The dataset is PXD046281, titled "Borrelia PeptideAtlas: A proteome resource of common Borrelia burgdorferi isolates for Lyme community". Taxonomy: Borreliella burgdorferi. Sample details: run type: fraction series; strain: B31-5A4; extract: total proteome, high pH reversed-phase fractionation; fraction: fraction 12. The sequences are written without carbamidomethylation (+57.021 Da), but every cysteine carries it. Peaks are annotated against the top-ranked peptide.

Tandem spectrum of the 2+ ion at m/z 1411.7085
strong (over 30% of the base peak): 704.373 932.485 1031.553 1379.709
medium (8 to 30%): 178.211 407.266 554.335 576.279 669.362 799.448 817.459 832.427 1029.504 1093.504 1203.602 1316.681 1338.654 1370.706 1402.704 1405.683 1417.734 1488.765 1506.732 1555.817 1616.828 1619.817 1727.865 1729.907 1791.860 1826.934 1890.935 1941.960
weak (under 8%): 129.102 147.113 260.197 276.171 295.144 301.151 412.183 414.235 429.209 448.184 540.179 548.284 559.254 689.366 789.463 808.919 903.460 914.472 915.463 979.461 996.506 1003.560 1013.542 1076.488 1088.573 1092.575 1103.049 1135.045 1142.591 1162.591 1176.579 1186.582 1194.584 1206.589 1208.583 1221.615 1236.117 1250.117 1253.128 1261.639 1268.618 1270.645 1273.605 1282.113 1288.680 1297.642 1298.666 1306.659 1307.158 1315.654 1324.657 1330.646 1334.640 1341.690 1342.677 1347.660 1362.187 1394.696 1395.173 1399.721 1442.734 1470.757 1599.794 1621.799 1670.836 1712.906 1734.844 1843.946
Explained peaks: 1379.71: precursor-CH4SO^2; 932.49: b(8); 1031.55: b(9); 704.37: b(6); 554.34: y(4); 1203.60: b(11); 817.46: b(7); 1316.68: b(12); 799.45: b(7)-H2O; 1791.86: y(15); 1729.91: b(16); 1616.83: b(15); 1727.87: y(15)-CH4SO; 1093.50: y(8); 1488.77: b(14); 669.36: y(5); 1402.70: precursor-H2O^2; 1506.73: y(12); 1029.50: y(8)-CH4SO; 576.28: b(5); 1555.82: y(13)-CH4SO; 1826.93: b(17)-NH3; 1890.94: y(16); 1941.96: y(17)-CH4SO; 407.27: y(3); 1619.82: y(13); 1417.73: b(13); 832.43: y(6); 1405.68: y(11); 1338.65: b(23)^2; 1142.59: y(9)-CH4SO; 1282.11: b(22)^2; 1442.73: y(12)-CH4SO; 979.46: y(7); 1206.59: y(9); 915.46: b(8)-NH3; 260.20: y(2); 1253.13: y(21)-NH3^2; 1088.57: b(10); 301.15: b(3); 1003.56: a(9); 1843.95: b(17); 129.10: y(1)-H2O; 1135.05: b(20)^2; 559.25: b(5)-NH3; 1315.65: y(23)-CH4SO^2; 1347.66: y(23)^2; 789.46: a(7); 1341.69: y(11)-CH4SO; 1261.64: y(21)^2; 1334.64: y(10); 1208.58: b(21)^2; 808.92: b(15)^2; 1734.84: y(14); 548.28: a(5); 914.47: b(8)-H2O; 1399.72: b(13)-H2O; 1270.65: y(10)-CH4SO; 1342.68: y(11)-CH4SO iso1; 1298.67: b(12)-H2O; 412.18: b(4)-NH3; 1470.76: b(14)-H2O; 1670.84: y(14)-CH4SO; 295.14: int FF; 1273.61: b(22)-NH3^2; 147.11: y(1); 1186.58: b(11)-NH3; 1013.54: b(9)-H2O; 540.18: int NM(ox)YD; 448.18: int GDQF; 429.21: b(4); 414.24: int ITAQ; 276.17: int FK; 1288.68: a(12); 1599.79: b(15)-NH3
Assignment: KGDQFKIDVGDITAQINM(ox)YDFFIK
P(correct): 99%
Other possibilities: -
Calculated monoisotopic mass: 2821.3997 Da
Intensity explained: 89%
Neutral mass: 2821.402 Da
Residues the ladder does not order: G2-D3